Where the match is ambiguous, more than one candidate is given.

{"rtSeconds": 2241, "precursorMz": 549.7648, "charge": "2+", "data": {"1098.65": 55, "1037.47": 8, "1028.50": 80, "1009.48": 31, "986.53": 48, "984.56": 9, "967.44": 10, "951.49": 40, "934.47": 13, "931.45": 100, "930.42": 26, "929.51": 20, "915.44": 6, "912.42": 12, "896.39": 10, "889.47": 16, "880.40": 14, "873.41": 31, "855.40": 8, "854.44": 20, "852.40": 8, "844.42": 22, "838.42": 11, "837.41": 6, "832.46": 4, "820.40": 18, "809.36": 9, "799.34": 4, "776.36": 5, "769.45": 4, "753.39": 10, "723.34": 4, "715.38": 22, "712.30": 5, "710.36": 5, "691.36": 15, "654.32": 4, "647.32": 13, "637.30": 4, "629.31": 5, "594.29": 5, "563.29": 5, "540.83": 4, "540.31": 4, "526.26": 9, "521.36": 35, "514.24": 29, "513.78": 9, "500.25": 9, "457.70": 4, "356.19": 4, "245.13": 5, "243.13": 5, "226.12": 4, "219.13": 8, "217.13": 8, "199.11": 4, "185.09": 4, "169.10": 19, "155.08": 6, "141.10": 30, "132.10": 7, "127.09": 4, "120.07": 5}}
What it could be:
  APGPEFSGHSL (99%)
Modified residues: none | Elemental formula: C49H71N13O16 | Theoretical neutral mass: 1097.5142 Da | Precursor mass error: +0.8 ppm | Cleavages seen: 9 of 10 | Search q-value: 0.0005 | Protein: Ankyrin repeat and LEM domain-containing protein 1 (ANKLE1, Q8NAG6) | Species: Homo sapiens | Order taken from the database: S7-G8
Labelled peaks: 132.10 y1 | 141.10 a2 | 169.10 b2 | 219.13 y2 | 226.12 b3 | 356.19 y3 | 500.25 y5 | 514.24 y10++ | 629.31 y6-H2O | 647.32 y6 | 776.36 y7 | 852.40 a9 | 855.40 y8-H2O | 873.41 y8 | 880.40 b9 | 912.42 y9-H2O | 930.42 y9 | 967.44 b10 | 1009.48 y10-H2O
Further peaks fit a co-eluting peptide: FPTVQHQEL (2+, m/z 549.78): 245.13 b2 | 526.26 y4 | 654.32 y5 | 710.36 b6 | 753.39 y6 | 838.42 b7 | 854.44 y7 | 951.49 y8

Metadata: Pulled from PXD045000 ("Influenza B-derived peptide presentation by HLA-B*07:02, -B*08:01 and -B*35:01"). organism=Homo sapiens. Which protease was used? None; the peptides were measured undigested. Data acquired on Q Exactive.